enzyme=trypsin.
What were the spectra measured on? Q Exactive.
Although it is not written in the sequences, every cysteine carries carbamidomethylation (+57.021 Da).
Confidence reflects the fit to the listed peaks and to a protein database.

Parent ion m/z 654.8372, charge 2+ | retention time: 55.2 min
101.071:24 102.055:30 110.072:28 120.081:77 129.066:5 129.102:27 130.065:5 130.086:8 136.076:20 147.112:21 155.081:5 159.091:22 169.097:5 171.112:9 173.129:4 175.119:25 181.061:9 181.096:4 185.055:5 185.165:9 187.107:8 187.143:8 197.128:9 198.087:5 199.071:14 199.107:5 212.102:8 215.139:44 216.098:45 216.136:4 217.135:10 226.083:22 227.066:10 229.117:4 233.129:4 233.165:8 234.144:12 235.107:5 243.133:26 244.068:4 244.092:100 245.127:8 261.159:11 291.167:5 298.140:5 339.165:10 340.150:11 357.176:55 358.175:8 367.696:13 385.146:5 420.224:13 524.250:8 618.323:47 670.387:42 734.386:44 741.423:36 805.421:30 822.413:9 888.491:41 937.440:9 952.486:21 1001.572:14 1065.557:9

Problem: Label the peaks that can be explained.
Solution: immonium E at 102.055, immonium F at 120.081, int(AP) at 169.097, int(PT-CO) at 171.112, y1 at 175.119, int(PT-H2O) at 181.096, int(TL-CO) at 187.143, int(TL-H2O) at 197.128, int(PT) at 199.107, int(TL) at 215.139, a2 at 216.098, b2-H2O at 226.083, b2-NH3 at 227.066, int(LF-CO) at 233.165, int(EL) at 243.133, b2 at 244.092, int(LF) at 261.159, b3-H2O at 339.165, b3-NH3 at 340.150, b3 at 357.176, y6++ at 367.696, y6-CH4SO at 670.387, y6 at 734.386, y7-CH4SO at 741.423, y7 at 805.421, y8-CH4SO at 888.491, y8 at 952.486, y9-CH4SO at 1001.572

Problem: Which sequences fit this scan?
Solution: NELFAPTM(ox)TLR 99%

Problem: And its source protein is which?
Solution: C2 domain-containing protein (PANT1444_LOCUS6956, A0A7S0HGU0), residues 853 to 863; the same sequence is also encoded elsewhere (other genes: 1).

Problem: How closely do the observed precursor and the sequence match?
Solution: Calculated m/z: 654.8345; error: +4.2 ppm.

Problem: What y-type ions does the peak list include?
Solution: y1, y6, y7 and y8.

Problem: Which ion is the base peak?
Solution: At m/z 244.092 the ion is b2, which denotes the first 2 residues (NE), charge 1+.